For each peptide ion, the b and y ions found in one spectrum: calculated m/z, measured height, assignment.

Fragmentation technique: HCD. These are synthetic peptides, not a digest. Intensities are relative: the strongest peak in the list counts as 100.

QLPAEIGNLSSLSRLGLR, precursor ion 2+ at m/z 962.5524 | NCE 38
175.119 60 y1
242.150 18 b2
288.203 3 y2
339.203 7 b3
345.224 4 y3
458.309 4 y4
636.873 6 y12++
693.415 35 y13++
841.981 100 y16++
898.523 14 y17++
1272.738 6 y12

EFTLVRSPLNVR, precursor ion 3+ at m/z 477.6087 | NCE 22
175.119 1 y1
274.187 1 y2
277.118 3 b2
299.687 4 y5++
343.203 2 y6++
378.166 1 b3
388.230 8 y3
421.254 42 y7++
470.788 100 y8++
501.314 3 y4
527.330 42 y9++
577.854 60 y10++
598.367 7 y5
651.388 3 y11++
685.399 3 y6
833.452 1 b7

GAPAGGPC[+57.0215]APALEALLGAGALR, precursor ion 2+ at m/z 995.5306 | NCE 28
175.119 8 y1
226.119 12 b3
297.156 8 b4
354.177 11 b5
411.199 22 b6
416.262 8 y4
487.299 5 y5
508.251 5 b7
544.320 27 y6
626.375 3 y13++
657.404 9 y7
668.282 10 b8
739.319 44 b9
770.488 8 y8
790.435 30 y16++
818.946 10 y17++
841.525 13 y9
847.456 10 y18++
931.501 100 y20++
970.568 14 y10
1083.652 8 y11
1251.742 100 y13
1322.779 15 y14
1333.657 4 b15
1446.741 5 b16
1579.862 19 y16
1636.884 11 y17
1693.905 9 y18

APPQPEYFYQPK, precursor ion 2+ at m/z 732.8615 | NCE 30
147.113 17 y1
169.097 56 b2
244.166 41 y2
266.150 8 b3
394.208 27 b4
535.287 5 y4
536.261 8 y8++
648.817 15 y10++
682.356 9 y5
697.343 100 y11++
845.419 10 y6
1071.515 63 y8
1296.626 64 y10

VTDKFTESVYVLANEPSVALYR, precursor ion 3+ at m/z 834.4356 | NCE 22
175.119 7 y1
338.182 7 y2
403.232 17 y7++
444.245 2 b4
451.266 7 y3
504.256 3 b9++
522.303 12 y4
560.293 3 y10++
585.787 34 b10++
616.835 9 y11++
635.322 52 b11++
666.370 3 y12++
691.864 34 b12++
692.361 26 b6
727.382 19 b13++
784.404 4 b14++
805.457 100 y7
821.404 3 b7
848.925 51 b15++
908.436 7 b8
934.499 20 y8
990.502 6 b18++
1007.504 23 b9
1048.542 55 y9
1119.579 32 y10
1170.568 22 b10
1232.663 14 y11
1269.636 21 b11
1382.720 8 b12

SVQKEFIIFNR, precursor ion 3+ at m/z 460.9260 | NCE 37
175.119 30 y1
187.108 14 b2
218.619 1 y3++
275.161 1 y4++
289.162 16 y2
315.166 10 b3
436.230 100 y3
443.261 4 b4
473.274 1 b8++
533.806 1 y8++
549.314 100 y4
572.304 22 b5
662.398 18 y5
719.372 21 b6
809.467 18 y6
832.456 4 b7
938.509 21 y7
1066.604 2 y8

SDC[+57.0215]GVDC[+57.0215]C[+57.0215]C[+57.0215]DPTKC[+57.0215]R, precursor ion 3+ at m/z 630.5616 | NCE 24
175.119 2 y1
203.066 15 b2
331.176 5 y5++
335.150 1 y2
363.097 13 b3
420.118 6 b4
468.705 1 y7++
519.187 9 b5
548.720 6 y8++
628.736 23 y9++
634.214 1 b6
661.345 6 y5
686.249 95 y10++
735.783 22 y11++
764.294 100 y12++
844.309 58 y13++
901.823 3 y14++

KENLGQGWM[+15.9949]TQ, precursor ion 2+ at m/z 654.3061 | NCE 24
147.076 45 y1
248.124 100 y2
258.145 5 b2
372.188 10 b3
395.159 29 y3
485.272 32 b4
530.748 18 b9++
542.293 10 b5
581.271 21 b10++
638.260 19 y5
670.352 47 b6
727.373 11 b7
766.319 4 y6
823.340 19 y7
913.453 29 b8
936.424 7 y8
1050.467 3 y9
1060.488 44 b9
1161.536 22 b10

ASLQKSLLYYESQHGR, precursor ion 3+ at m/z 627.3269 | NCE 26
159.076 14 b2
175.119 6 y1
232.140 28 y2
272.160 3 b3
292.649 28 y5++
357.170 15 y6++
369.199 44 y3
400.219 18 b4
438.702 48 y7++
497.258 25 y4
502.792 16 b9++
520.233 49 y8++
528.314 5 b5
576.775 16 y9++
584.290 95 y5
615.346 12 b6
633.317 5 y10++
676.833 40 y11++
713.333 100 y6
728.430 25 b7
740.881 75 y12++
804.910 48 y13++
824.920 6 b14++
841.514 67 b8
853.431 11 b15++
861.452 29 y14++
876.396 94 y7
904.968 6 y15++
1004.578 51 b9
1039.459 38 y8
1167.641 6 b10

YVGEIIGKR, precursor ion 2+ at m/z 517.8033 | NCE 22
175.119 6 y1
263.139 33 b2
303.214 1 y2
320.160 3 b3
358.227 1 y6++
360.235 8 y3
386.737 33 y7++
436.272 14 y8++
449.203 7 b4
473.319 12 y4
562.287 5 b5
586.404 14 y5
675.371 2 b6
715.446 2 y6
772.468 100 y7
860.488 2 b8
871.536 5 y8

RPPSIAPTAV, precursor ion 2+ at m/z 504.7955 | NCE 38
118.086 25 y1
189.123 21 y2
254.161 2 b2
276.169 1 b5++
290.171 2 y3
311.687 8 b6++
351.214 1 b3
360.214 2 b7++
387.224 9 y4
410.737 1 b8++
438.246 10 b4
446.256 1 b9++
458.261 1 y5
551.330 36 b5
622.367 100 b6
719.420 1 b7
820.468 22 b8
891.505 10 b9

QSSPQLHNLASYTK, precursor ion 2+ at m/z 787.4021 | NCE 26
147.113 5 y1
216.098 6 b2
248.160 8 y2
303.130 2 b3
498.256 6 y4
528.241 2 b5
569.293 2 y5
636.341 26 y11++
679.857 18 y12++
682.377 2 y6
714.349 2 b13++
723.373 8 y13++
778.384 100 b7
796.420 9 y7
933.479 14 y8
1046.563 6 y9
1271.674 9 y11

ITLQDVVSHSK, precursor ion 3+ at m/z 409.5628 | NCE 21
147.113 1 y1
215.139 22 b2
229.622 1 y4++
234.145 3 y2
279.156 5 y5++
328.223 1 b3
328.690 2 y6++
371.204 2 y3
386.203 2 y7++
450.233 14 y8++
456.282 1 b4
458.236 20 y4
497.272 1 b9++
506.775 59 y9++
540.788 1 b10++
557.299 100 y10++
557.304 100 y5
571.309 12 b5
656.373 5 y6
670.377 3 b6
771.400 17 y7
899.458 9 y8

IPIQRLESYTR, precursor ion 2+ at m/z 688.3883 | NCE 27
175.119 83 y1
211.144 25 b2
276.167 5 y2
526.262 100 y4
526.778 6 y8++
583.320 8 y9++
608.388 16 b5
631.846 51 y10++
768.389 28 y6
850.515 66 b7
924.490 7 y7
937.547 7 b8
1100.610 15 b9
1201.658 45 b10